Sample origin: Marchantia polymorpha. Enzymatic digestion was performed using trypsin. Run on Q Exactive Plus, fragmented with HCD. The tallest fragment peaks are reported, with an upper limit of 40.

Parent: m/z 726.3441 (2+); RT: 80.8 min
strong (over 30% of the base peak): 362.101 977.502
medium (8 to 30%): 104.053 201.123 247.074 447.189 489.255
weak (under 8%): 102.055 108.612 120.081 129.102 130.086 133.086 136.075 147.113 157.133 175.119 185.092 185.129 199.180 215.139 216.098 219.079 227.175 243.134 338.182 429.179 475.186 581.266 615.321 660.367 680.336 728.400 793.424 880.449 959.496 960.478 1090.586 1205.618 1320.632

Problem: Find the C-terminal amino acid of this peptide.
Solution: Arginine, i.e. R.

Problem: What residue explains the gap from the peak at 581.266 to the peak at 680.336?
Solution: The gap comes to 99.070. The residue that fits is valine (V), residue mass 99.068.

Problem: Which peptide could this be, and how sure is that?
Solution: MDDIPSLVNEYR
Match confidence: 99%

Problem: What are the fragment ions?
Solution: 977.502 (y8), 362.101 (b3), 447.189 (a4), 104.053 (imm(M)), 489.255 (y8^2+), 247.074 (b2), 201.123 (int SL), 880.449 (y7), 680.336 (y5), 175.119 (y1), 338.182 (y2), 581.266 (y4), 1205.618 (y10), 136.075 (imm(Y)), 960.478 (y8-17), 793.424 (y6), 1090.586 (y9), 1320.632 (y11), 219.079 (a2), 185.092 (int PS), 959.496 (y8-18), 102.055 (imm(E)), 475.186 (b4)

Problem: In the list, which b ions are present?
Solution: b2, b3 and b4.

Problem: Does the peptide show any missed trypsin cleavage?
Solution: No missed sites.